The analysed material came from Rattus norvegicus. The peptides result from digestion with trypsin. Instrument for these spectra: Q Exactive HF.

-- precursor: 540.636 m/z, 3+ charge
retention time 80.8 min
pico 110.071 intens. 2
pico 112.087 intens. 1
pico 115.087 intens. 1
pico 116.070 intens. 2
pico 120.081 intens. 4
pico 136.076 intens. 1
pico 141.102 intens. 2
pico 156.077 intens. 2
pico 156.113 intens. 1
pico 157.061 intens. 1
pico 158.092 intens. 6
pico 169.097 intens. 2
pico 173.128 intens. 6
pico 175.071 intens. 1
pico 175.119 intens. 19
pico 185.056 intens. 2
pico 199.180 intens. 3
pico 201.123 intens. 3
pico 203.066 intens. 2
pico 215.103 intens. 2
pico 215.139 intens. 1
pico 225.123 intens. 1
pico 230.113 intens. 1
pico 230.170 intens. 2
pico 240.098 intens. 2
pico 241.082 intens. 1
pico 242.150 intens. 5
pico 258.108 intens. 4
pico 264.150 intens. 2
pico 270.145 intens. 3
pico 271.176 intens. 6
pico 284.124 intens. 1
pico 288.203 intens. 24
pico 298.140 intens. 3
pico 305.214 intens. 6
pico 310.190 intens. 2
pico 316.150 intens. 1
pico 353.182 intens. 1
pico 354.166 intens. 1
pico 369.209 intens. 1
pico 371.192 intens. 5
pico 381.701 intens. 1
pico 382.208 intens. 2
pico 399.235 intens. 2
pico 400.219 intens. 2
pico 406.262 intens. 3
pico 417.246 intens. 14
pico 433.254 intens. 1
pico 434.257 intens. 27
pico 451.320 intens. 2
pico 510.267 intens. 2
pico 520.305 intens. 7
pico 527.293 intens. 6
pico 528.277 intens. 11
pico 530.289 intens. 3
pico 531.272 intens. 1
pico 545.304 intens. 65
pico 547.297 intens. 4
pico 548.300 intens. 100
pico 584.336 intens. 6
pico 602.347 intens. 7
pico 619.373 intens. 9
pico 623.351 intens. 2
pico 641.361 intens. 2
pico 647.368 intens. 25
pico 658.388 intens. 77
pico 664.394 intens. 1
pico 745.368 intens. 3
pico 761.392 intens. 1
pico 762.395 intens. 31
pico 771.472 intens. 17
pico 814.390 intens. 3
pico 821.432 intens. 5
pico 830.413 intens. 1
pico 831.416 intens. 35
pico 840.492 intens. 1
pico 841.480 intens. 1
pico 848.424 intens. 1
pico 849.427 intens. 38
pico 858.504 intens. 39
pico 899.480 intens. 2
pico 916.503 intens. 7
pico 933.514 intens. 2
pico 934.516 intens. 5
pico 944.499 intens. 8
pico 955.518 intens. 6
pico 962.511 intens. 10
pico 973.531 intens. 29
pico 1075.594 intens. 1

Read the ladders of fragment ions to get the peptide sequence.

Precursor m/z 540.636, charge 3+, neutral mass 1618.886 Da.

Start at 19.018 (water plus a proton) and follow the y series from the C-terminus:
y1 175.119: +156.101 = R
y2 288.203: +113.084 = L/I
y3 417.246: +129.043 = E
y4 545.304: +128.058 = Q
y5 658.388: +113.084 = L/I
y6 771.472: +113.084 = L/I
y7 858.504: +87.032 = S
y8 973.531: +115.027 = D
What remains between the final y ion and the whole peptide (MH+)? 646.36 = an open gap

The b series is read from the N-terminus and starts from a proton (1.007):
b1 434.257: +433.250 = E with the terminal +304.21
b2 548.300: +114.043 = N
b3 647.368: +99.068 = V
b4 762.395: +115.027 = D
b5 849.427: +87.032 = S
b6 962.511: +113.084 = L/I
b7 1075.594: +113.083 = L/I

The spectrum matches [TMTpro]-ENVDSLIQELR, whose calculated mass is 1618.885 Da. Caveat: nothing in these steps tells L from I.

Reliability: high
What each peak is:
112.087 → R-17 immonium
158.092 → y1-17
173.128 → int(SL-28)
175.071 → int(DS-28)
175.119 → y1
185.056 → int(DS-18)
201.123 → int(SL)
203.066 → int(DS)
215.103 → int(VD)
230.113 → int(QE-28)
240.098 → int(QE-18)
242.150 → int(IQ)
258.108 → int(QE)
264.150 → y4-18^2
271.176 → y2-17
288.203 → y2
298.140 → int(DSL-18)
305.214 → whole tag
316.150 → int(DSL)
353.182 → int(IQE-18)
371.192 → int(IQE)
399.235 → y3-18
400.219 → y3-17
406.262 → a1
417.246 → y3
434.257 → b1
520.305 → a2
527.293 → y4-18
528.277 → y4-17
530.289 → b2-18
531.272 → b2-17
545.304 → y4
548.300 → b2
619.373 → a3
641.361 → y5-17
647.368 → b3
658.388 → y5
745.368 → b4-17
762.395 → b4
771.472 → y6
821.432 → a5
831.416 → b5-18
840.492 → y7-18
841.480 → y7-17
849.427 → b5
858.504 → y7
934.516 → a6
944.499 → b6-18
955.518 → y8-18
962.511 → b6
973.531 → y8
1075.594 → b7